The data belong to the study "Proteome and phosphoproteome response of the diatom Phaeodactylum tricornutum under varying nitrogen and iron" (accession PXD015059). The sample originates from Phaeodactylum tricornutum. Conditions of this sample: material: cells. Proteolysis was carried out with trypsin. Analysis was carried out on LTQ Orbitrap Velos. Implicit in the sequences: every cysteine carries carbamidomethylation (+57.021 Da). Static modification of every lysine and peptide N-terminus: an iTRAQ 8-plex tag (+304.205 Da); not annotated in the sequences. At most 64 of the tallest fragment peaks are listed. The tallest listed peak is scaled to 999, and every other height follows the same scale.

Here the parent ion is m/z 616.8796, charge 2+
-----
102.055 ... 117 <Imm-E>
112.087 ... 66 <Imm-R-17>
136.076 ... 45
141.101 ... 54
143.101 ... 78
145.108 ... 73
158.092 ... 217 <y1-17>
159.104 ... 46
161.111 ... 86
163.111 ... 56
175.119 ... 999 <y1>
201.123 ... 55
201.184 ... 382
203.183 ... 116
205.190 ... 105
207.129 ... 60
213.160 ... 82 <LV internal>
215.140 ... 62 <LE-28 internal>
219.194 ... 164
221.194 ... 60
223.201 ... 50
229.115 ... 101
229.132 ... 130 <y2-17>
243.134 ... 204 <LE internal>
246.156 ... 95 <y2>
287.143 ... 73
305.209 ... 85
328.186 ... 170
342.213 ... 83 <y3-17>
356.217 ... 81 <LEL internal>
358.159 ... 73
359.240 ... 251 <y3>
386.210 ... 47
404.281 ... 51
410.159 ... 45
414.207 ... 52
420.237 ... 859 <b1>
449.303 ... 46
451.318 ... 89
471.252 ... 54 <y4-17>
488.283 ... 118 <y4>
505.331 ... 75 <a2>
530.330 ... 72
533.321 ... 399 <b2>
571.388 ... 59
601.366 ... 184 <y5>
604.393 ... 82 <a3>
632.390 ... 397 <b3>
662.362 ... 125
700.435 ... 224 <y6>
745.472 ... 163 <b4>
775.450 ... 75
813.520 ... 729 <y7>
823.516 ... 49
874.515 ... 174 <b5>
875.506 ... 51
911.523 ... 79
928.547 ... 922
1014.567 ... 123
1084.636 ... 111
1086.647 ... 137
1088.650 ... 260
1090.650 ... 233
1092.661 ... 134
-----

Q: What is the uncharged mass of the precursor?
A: It comes to 1231.745 Da, via (m/z − 1.00728) × 2.

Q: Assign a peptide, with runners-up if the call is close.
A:
- DLVLELAR 99%